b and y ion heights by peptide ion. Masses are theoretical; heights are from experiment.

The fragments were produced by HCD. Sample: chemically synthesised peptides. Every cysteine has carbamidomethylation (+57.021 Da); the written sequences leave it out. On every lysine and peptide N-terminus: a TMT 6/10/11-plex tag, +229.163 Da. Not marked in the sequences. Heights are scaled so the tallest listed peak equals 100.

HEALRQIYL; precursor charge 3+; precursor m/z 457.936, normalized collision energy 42
132.102 16 y1
184.118 8 b1^2
248.639 10 b2^2
284.158 9 b3^2
295.165 4 y2
340.700 2 b4^2
367.229 30 b1
418.751 100 b5^2
482.780 43 b6^2
496.272 17 b2
539.322 6 b7^2
567.309 18 b3
680.393 11 b4
692.409 2 y5
805.493 1 y6
836.494 2 b5
876.530 2 y7
964.553 1 b6

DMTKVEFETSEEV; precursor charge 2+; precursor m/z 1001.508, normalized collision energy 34
118.086 8 y1
345.197 65 b1
476.238 12 b2
577.285 12 b3
581.831 100 b6^2
655.365 41 b7^2
719.886 97 b8^2
770.410 38 b9^2
813.926 41 b10^2
878.447 60 b11^2
934.543 14 b4
942.969 32 b12^2
1033.612 10 b5
1162.654 11 b6
1309.723 6 b7
1438.765 8 b8

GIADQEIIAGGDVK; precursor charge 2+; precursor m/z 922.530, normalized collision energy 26
287.192 7 b1
376.276 38 y1
400.276 20 b2
471.313 14 b3
475.344 100 y2
586.340 89 b4
590.371 5 y3
647.393 7 y4
704.414 33 y5
714.398 10 b5
775.451 41 y6
843.441 31 b6
888.535 30 y7
956.525 32 b7
1001.619 17 y8
1069.609 29 b8
1130.662 7 y9
1140.646 19 b9
1197.668 5 b10
1254.689 2 b11
1258.720 33 y10
1369.716 39 b12
1373.747 7 y11
1444.785 9 y12
1468.785 8 b13
1557.869 2 y13

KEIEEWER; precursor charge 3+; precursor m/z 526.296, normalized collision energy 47
175.119 100 y1
294.218 10 b1^2
304.162 8 y2
358.739 57 b2^2
415.281 20 b3^2
479.802 41 b4^2
490.241 24 y3
544.324 17 b5^2
587.428 4 b1
619.283 15 y4
716.471 5 b2
748.326 6 y5
829.555 3 b3
861.410 10 y6
990.453 4 y7

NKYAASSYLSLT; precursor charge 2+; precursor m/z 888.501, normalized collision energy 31
233.150 4 y2
344.213 1 b1
433.266 1 y4
547.324 12 b6^2
590.840 49 b7^2
672.372 93 b8^2
701.471 2 b2
728.914 93 b9^2
772.430 100 b10^2
828.972 14 b11^2
864.534 3 b3
935.571 4 b4
1006.609 4 b5
1093.641 3 b6
1180.673 5 b7
1343.736 5 b8
1456.820 4 b9
1543.852 2 b10

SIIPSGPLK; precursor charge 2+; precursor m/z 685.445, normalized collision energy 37
317.202 33 b1
376.276 22 y1
414.263 5 y6^2
430.286 79 b2
470.805 1 y7^2
489.360 1 y2
543.370 70 b3
586.413 13 y3
643.434 16 y4
727.455 3 b5
730.466 12 y5
784.477 6 b6
827.519 100 y6
940.603 11 y7
994.613 2 b8
1053.687 3 y8

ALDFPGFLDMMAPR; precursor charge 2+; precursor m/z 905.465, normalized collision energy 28
272.172 8 y2
301.207 19 b1
343.209 4 y3
414.291 13 b2
529.318 100 b3
605.290 64 y5
676.387 37 b4
720.317 4 y6
830.461 4 b6
833.401 3 y7
977.529 3 b7
980.469 2 y8
1037.491 4 y9
1090.613 3 b8
1134.543 31 y10
1205.640 32 b9
1281.612 60 y11
1336.681 4 b10
1396.639 12 y12
1509.723 8 y13
1538.758 5 b12

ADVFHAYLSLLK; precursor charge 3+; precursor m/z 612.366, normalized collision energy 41
301.207 2 b1
376.276 28 y1
400.219 70 b5^2
416.234 24 b2
435.737 35 b6^2
489.360 24 y2
515.303 35 b3
517.269 6 b7^2
602.444 11 y3
662.371 100 b4
689.476 29 y4
799.430 5 b5
802.560 12 y5
870.467 2 b6
965.623 7 y6
1036.660 3 y7